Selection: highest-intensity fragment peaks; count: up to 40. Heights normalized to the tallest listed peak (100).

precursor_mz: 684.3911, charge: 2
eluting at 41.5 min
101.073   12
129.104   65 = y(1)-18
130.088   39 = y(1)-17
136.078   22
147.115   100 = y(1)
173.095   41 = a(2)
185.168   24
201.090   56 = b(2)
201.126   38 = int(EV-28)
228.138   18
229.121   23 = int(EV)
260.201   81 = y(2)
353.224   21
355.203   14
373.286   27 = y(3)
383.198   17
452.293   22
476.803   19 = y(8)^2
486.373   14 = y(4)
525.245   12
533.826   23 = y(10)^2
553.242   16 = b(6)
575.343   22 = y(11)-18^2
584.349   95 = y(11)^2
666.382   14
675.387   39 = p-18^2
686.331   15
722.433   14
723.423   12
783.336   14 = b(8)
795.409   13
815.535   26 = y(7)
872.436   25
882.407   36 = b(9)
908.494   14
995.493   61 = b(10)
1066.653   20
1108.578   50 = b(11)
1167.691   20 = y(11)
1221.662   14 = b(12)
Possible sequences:
1. AETGGHTEVLLLK, probability 99%
PTMs: none; Chemical formula: C60H102N16O20; Theoretical neutral mass: 1366.7456 Da; Mass error: +16.1 ppm; Backbone bonds with an ion: 9 of 12; Organism: Brochothrix thermosphacta; Residues whose order the peaks leave open: A1-E2, T7-E8

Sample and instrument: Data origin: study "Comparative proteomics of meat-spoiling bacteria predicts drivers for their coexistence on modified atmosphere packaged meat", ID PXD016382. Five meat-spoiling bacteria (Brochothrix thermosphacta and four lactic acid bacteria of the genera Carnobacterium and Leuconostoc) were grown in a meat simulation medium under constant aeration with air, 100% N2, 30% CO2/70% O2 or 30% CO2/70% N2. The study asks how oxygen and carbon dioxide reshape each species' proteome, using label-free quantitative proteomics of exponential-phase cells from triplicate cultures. The protease used was trypsin. Setup: Q Exactive HF-X, HCD.